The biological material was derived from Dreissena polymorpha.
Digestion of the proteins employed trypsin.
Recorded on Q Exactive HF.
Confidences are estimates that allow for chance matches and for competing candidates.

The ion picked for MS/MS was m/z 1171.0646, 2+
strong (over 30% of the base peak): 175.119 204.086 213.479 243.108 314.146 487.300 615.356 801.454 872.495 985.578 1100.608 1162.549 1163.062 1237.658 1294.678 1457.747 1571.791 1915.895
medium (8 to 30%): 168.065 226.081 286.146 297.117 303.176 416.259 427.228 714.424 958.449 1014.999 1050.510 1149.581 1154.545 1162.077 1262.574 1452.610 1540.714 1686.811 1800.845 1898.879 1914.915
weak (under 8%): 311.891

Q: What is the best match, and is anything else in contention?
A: NQALNNDNYGHDLASVQALQR
Estimated probability: 0.99

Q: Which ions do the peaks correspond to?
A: y1 (175.119); y2 (303.176); y3 (416.259); y4 (487.300); y5 (615.356); y6 (714.424); y7 (801.454); y8 (872.495); y9 (985.578); y10 (1100.608); y11 (1237.658); y12 (1294.678); y13 (1457.747); y14 (1571.791); y15 (1686.811); y16 (1800.845); y17 (1914.915); b2 (243.108); b3 (314.146); b4 (427.228); b2-17 (226.081); b3-17 (297.117); b13-17 (1452.610); a3 (286.146); parent-18^2 (1162.077); parent-17^2 (1162.549)

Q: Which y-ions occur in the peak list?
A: y1, y2, y3, y4, y5, y6, y7, y8, y9, y10, y11, y12, y13, y14, y15, y16 and y17.

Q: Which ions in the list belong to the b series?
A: b2, b3 and b4.